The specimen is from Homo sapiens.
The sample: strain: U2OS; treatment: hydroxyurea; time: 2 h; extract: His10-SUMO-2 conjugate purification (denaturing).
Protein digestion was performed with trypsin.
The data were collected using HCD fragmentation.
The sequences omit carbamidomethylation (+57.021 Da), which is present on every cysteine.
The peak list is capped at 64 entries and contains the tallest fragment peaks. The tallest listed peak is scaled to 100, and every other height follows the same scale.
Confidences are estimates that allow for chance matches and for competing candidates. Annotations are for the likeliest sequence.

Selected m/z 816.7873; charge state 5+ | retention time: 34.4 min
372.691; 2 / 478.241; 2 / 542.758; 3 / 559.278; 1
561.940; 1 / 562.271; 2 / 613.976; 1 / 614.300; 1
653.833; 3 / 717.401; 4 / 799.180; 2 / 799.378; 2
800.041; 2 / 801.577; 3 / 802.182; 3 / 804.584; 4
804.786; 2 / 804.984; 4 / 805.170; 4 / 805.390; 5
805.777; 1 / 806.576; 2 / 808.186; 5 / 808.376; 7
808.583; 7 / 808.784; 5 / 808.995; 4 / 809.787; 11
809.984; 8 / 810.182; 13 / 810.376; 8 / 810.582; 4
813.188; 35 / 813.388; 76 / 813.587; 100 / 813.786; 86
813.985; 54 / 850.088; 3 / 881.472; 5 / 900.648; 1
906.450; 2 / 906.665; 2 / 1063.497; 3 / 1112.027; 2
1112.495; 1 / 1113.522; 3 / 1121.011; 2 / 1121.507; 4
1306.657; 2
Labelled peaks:
mz,ion
813.587,precursor-17^5+ 13C
813.786,precursor-17^5+ 13C2
813.388,precursor-17^5+
813.985,precursor-17^5+ 13C3
813.188,precursor-18^5+
1121.507,y18^2+ 13C
542.758,y8^2+
1063.497,y17^2+
1112.027,y18-18^2+
799.378,y6
1121.011,y18^2+
372.691,b6^2+
478.241,y7^2+
562.271,b16^3+ 13C
1112.495,y18-17^2+
561.940,b16^3+
614.300,b12^2+
613.976,b17^3+
Sequence: RTSNERPGSGQGQGRDRDTQNLQAQEEEREFYNAR (0.60) / something else (0.40)
Precursor neutral mass: 4078.900 Da